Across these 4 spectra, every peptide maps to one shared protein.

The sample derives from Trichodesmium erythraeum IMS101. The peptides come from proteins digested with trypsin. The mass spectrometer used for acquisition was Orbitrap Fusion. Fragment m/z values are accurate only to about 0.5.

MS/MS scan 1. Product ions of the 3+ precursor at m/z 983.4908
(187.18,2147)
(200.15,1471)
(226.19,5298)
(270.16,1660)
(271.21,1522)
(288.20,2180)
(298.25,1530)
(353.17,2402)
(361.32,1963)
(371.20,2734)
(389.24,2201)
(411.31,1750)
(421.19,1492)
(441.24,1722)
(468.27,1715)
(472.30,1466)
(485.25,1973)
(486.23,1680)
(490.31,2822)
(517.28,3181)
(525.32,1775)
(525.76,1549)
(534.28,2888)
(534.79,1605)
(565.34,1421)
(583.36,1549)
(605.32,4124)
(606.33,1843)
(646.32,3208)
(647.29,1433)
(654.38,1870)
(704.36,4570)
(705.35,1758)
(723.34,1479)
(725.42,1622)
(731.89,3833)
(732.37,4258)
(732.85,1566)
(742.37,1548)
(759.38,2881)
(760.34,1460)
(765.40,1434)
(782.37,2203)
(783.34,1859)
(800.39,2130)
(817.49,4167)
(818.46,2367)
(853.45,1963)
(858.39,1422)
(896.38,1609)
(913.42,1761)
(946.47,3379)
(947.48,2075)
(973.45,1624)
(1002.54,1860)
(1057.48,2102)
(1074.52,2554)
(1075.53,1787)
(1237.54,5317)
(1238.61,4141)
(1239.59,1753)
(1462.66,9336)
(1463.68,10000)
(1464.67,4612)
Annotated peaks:
m/z 361.32: y3
m/z 490.31: y4
m/z 605.32: y5
m/z 704.36: y6
m/z 817.49: y7
m/z 946.47: y8
m/z 1074.52: y9
m/z 1237.54: y10
m/z 1462.66: y12
m/z 732.37: y12²⁺
m/z 187.18: b2
m/z 288.20: b3
m/z 389.24: b4
m/z 800.39: b8
m/z 913.42: b9
m/z 472.30: y4-H2O
m/z 270.16: b3-H2O
m/z 371.20: b4-H2O
m/z 485.25: b5-H2O
m/z 782.37: b8-H2O
m/z 896.38: b9-NH3
m/z 606.33: y5+i
m/z 705.35: y6+i
m/z 818.46: y7+i
m/z 947.48: y8+i
m/z 1075.53: y9+i
m/z 1238.61: y10+i
m/z 1463.68: y12+i
Plausible peptides:
  DATTNPSLITAAAQMPQYQEIVDETLK, 99%

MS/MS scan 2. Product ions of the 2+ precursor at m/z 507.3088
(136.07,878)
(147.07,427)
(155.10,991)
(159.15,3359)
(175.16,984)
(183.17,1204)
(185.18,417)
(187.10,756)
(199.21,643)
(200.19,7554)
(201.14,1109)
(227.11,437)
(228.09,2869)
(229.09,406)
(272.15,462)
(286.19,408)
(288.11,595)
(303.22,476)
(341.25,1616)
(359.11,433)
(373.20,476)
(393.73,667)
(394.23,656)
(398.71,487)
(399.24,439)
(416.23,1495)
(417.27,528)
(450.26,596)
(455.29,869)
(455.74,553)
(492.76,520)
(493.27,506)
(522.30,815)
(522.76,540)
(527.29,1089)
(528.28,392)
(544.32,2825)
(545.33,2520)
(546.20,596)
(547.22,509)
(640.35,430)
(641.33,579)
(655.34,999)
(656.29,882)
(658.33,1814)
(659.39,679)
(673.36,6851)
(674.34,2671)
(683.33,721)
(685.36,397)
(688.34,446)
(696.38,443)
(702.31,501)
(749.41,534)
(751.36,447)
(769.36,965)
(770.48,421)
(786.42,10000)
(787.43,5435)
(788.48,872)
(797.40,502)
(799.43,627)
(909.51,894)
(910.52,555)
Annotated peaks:
m/z 147.07: y1
m/z 303.22: y2
m/z 416.23: y3
m/z 544.32: y4
m/z 673.36: y5
m/z 786.42: y6
m/z 393.73: y6²⁺
m/z 450.26: y7²⁺
m/z 228.09: b2
m/z 341.25: b3
m/z 286.19: y2-NH3
m/z 399.24: y3-NH3
m/z 527.29: y4-NH3
m/z 655.34: y5-H2O
m/z 769.36: y6-NH3
m/z 200.19: a2
m/z 683.33: a6
m/z 417.27: y3+i
m/z 528.28: y4-NH3+i
m/z 674.34: y5+i
m/z 770.48: y6-NH3+i
m/z 787.43: y6+i
Plausible peptides:
  NLLEQLRK, 99%

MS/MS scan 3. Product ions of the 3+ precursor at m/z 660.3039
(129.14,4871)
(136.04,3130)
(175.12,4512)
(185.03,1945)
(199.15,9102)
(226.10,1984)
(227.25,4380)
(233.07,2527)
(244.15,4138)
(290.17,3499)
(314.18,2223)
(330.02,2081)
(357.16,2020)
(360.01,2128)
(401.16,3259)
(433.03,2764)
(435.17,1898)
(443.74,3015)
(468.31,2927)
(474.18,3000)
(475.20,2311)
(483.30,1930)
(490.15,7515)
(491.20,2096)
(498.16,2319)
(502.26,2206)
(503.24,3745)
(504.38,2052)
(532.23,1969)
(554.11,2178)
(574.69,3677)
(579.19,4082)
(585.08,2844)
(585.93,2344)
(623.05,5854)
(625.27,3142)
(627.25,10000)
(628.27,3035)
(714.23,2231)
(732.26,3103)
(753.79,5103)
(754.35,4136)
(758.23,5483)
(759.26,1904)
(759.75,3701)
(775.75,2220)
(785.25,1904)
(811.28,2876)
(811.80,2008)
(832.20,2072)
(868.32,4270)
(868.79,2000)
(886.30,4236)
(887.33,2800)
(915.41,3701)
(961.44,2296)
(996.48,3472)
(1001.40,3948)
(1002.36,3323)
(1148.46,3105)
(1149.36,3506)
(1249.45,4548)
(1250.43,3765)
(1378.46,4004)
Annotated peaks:
m/z 175.12: y1
m/z 290.17: y2
m/z 490.15: y4
m/z 627.25: y5
m/z 314.18: y5²⁺
m/z 758.23: y6
m/z 886.30: y7
m/z 443.74: y7²⁺
m/z 1001.40: y8
m/z 1148.46: y9
m/z 574.69: y9²⁺
m/z 1249.45: y10
m/z 625.27: y10²⁺
m/z 1378.46: y11
m/z 753.79: y12²⁺
m/z 503.24: y12³⁺
m/z 811.28: y13²⁺
m/z 585.08: y14³⁺
m/z 227.25: b2
m/z 961.44: b8-NH3
m/z 199.15: a2
m/z 491.20: y4+i
m/z 628.27: y5+i
m/z 759.26: y6+i
m/z 887.33: y7+i
m/z 1250.43: y10+i
Plausible peptides:
  ILMDKETFDQMHAEDR, 99%

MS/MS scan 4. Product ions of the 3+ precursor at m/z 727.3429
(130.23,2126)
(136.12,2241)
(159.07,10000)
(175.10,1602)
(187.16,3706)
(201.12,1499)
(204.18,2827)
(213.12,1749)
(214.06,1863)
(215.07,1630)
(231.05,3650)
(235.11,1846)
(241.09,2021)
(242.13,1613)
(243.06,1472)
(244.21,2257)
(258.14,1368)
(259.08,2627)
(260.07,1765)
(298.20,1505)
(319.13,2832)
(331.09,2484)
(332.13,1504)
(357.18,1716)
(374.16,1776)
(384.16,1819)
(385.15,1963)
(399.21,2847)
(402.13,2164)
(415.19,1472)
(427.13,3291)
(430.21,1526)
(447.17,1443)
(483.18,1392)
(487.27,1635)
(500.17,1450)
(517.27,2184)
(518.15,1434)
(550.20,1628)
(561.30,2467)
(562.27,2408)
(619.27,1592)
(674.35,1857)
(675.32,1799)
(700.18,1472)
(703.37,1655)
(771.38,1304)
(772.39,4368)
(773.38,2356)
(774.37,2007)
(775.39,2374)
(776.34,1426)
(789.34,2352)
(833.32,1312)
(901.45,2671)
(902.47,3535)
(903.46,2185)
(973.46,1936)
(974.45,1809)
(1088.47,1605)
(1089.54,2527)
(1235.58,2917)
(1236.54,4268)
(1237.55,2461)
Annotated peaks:
m/z 204.18: y2
m/z 319.13: y3
m/z 447.17: y4
m/z 561.30: y5
m/z 674.35: y6
m/z 789.34: y7
m/z 902.47: y8
m/z 973.46: y9
m/z 487.27: y9²⁺
m/z 1088.47: y10
m/z 1235.58: y11
m/z 703.37: y13²⁺
m/z 259.08: b2
m/z 775.39: b7
m/z 187.16: y2-NH3
m/z 430.21: y4-NH3
m/z 771.38: y7-H2O
m/z 772.39: y7-NH3
m/z 241.09: b2-H2O
m/z 427.13: b3-H2O
m/z 231.05: a2
m/z 159.07: immonium W
m/z 773.38: y7-NH3+i
m/z 776.34: b7+i
m/z 903.46: y8+i
Plausible peptides:
  EEWAGSDAVFDALDINKDGK, 99%

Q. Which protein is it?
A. Transaldolase (tal, Q119R0).

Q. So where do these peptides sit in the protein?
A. NLLEQLRK (4-11), DATTNPSLITAAAQMPQYQEIVDETLK (32-58), ILMDKETFDQMHAEDR (280-295), EEWAGSDAVFDALDINKDGK (351-370).

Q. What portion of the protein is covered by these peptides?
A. In residues: 71 of 389, or 18%.